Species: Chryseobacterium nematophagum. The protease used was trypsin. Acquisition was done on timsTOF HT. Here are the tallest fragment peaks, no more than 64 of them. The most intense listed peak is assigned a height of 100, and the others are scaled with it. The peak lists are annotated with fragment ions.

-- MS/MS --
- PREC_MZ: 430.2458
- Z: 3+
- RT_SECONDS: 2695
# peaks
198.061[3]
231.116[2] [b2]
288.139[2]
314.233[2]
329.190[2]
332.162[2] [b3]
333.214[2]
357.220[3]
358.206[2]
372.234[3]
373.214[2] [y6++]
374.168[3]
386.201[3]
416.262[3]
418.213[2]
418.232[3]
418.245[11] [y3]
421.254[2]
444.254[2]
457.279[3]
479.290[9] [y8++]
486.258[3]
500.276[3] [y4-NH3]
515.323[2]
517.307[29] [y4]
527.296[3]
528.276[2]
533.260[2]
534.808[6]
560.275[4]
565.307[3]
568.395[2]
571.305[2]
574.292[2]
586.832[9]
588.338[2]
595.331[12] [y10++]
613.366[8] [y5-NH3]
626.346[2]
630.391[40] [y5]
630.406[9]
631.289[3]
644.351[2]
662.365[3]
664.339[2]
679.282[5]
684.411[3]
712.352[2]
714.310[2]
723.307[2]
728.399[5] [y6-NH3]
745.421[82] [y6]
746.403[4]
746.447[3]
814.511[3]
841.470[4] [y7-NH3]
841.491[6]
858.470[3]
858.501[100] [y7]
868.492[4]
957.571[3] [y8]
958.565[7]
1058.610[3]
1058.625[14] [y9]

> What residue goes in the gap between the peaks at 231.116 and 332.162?
The interval measures 101.046 and matches threonine (T), residue mass 101.048.

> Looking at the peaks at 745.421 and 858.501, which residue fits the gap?
The gap equals 113.080 and corresponds to leucine or isoleucine (L/I), which has a residue mass of 113.084.

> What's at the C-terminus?
It is arginine (R).

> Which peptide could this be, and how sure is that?
VMTVLDIVKDR - 0.99